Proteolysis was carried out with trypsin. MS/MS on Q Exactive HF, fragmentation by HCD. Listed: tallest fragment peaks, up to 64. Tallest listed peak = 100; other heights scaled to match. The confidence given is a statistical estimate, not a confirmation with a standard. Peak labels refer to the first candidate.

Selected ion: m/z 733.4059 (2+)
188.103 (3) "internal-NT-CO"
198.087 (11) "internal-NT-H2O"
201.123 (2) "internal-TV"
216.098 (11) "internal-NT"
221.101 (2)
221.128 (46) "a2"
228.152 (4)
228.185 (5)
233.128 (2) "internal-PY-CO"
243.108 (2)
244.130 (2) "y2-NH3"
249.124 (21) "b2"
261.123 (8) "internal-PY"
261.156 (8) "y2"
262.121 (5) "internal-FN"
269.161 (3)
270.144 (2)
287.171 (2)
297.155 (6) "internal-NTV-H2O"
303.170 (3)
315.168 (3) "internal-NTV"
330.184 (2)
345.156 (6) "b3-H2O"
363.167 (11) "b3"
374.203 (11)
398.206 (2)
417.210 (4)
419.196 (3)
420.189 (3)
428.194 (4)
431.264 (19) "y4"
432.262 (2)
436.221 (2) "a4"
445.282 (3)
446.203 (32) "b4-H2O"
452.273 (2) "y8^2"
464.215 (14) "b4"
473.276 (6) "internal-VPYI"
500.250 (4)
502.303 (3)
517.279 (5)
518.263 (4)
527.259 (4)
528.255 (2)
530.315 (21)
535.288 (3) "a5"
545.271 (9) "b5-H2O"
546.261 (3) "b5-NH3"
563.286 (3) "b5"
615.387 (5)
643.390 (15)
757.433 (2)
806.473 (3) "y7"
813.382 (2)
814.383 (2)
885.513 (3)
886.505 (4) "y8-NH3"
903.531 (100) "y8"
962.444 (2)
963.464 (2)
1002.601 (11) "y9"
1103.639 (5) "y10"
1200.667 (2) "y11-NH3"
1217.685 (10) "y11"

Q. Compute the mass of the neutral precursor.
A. The value is 1464.797 Da, the product of (m/z − 1.00728) and 2.

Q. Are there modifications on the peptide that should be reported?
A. No, none.

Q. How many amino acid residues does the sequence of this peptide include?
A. The peptide has 13 residues.

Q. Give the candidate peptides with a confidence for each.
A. TFNTVPYIVGINK
Estimated confidence: 0.99

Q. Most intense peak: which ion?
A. m/z 903.531 corresponds to y8, i.e. the last 8 residues (PYIVGINK), charge 1+.

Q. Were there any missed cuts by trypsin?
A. None were missed.

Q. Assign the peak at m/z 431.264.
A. m/z 431.264 corresponds to y4, i.e. the last 4 residues (GINK), charge 1+.

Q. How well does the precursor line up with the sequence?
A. Since the calculated m/z is 733.4061, the error works out to -0.3 ppm.